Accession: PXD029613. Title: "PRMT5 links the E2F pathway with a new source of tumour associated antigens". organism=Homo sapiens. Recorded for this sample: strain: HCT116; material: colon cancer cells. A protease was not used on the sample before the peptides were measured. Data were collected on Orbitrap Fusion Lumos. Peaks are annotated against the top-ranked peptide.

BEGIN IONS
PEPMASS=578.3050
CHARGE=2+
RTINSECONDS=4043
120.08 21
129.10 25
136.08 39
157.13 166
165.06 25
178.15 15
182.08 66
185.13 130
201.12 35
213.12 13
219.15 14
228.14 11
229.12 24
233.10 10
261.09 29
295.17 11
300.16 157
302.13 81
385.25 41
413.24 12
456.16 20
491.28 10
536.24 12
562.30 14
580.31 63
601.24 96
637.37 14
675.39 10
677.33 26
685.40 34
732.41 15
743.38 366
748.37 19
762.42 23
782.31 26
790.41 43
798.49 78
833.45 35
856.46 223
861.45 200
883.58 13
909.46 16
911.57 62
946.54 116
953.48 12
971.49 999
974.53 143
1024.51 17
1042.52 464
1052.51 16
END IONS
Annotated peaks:
  971.49 y7+
  1042.52 y8+
  743.38 y5+
  856.46 y6+
  861.45 b7+
  157.13 a2+
  300.16 b3+
  974.53 b8+
  185.13 b2+
  946.54 a8+
  182.08 y1+
  580.31 y4+
  385.25 a4+
  136.08 immonium Y
  833.45 a7+
  201.12 int DI-CO
  229.12 int DI
  1024.51 y8-H2O+
  732.41 b6+
  562.30 y4-H2O+
  953.48 y7-H2O+
  413.24 b4+
  295.17 y2+
Match: LADIYRELY - very strong, 99%
Molecular formula: C54H82N12O16
Calculated mass: 1154.5972 Da
Precursor mass error: -1.5 ppm
Cleavages seen: 8 of 8
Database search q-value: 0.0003
Protein match: TAF6-like RNA polymerase II p300/CBP-associated factor-associated factor 65 kDa subunit 6L (TAF6L, Q9Y6J9)
Position in protein: 437-445
Measured neutral mass: 1154.595 Da